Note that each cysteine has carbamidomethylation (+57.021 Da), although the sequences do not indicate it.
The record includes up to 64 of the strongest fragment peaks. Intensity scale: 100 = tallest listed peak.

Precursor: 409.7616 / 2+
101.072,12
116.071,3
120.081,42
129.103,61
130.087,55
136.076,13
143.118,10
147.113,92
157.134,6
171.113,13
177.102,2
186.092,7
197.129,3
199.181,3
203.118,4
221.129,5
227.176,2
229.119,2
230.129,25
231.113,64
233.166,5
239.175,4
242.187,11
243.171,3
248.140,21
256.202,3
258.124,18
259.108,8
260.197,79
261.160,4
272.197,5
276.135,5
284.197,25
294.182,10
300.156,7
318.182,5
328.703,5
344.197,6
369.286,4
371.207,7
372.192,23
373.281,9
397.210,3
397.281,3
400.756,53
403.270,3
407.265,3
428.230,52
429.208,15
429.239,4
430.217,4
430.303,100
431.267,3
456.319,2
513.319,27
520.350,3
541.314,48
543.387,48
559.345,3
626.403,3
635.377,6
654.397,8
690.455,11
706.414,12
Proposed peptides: {"QFLGILK": 0.99}
Molecular formula: C40H67N9O9
Calculated mass: 817.5062 Da
Matched intensity: 76%
Cleavages seen: 6 of 6
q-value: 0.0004
Matched peaks: 101.072 a(1), 120.081 immonium F, 129.103 y(1)-H2O, 130.087 y(1)-NH3, 143.118 int(LG-CO), 147.113 y(1), 171.113 int(LG), 199.181 int(IL-CO), 227.176 int(IL), 233.166 int(FL-CO), 242.187 y(2)-H2O, 243.171 y(2)-NH3, 248.140 a(2), 258.124 b(2)-H2O, 259.108 b(2)-NH3, 260.197 y(2), 261.160 int(FL), 272.197 y(5)²⁺, 276.135 b(2), 284.197 int(LGI), 318.182 int(FLG), 371.207 b(3)-H2O, 372.192 b(3)-NH3, 373.281 y(3), 397.281 int(LGIL), 400.756 p-H2O²⁺, 428.230 b(4)-H2O, 430.303 y(4), 431.267 int(FLGI), 541.314 b(5)-H2O, 543.387 y(5), 654.397 b(6)-H2O, 690.455 y(6)

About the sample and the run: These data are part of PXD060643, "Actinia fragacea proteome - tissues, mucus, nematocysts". Organism of origin: Actinia fragacea. Experimental condition: extract: SDT buffer protein extract, trypsin digest. For digestion, trypsin was used. Fragmentation by HCD; spectra measured on Q Exactive HF.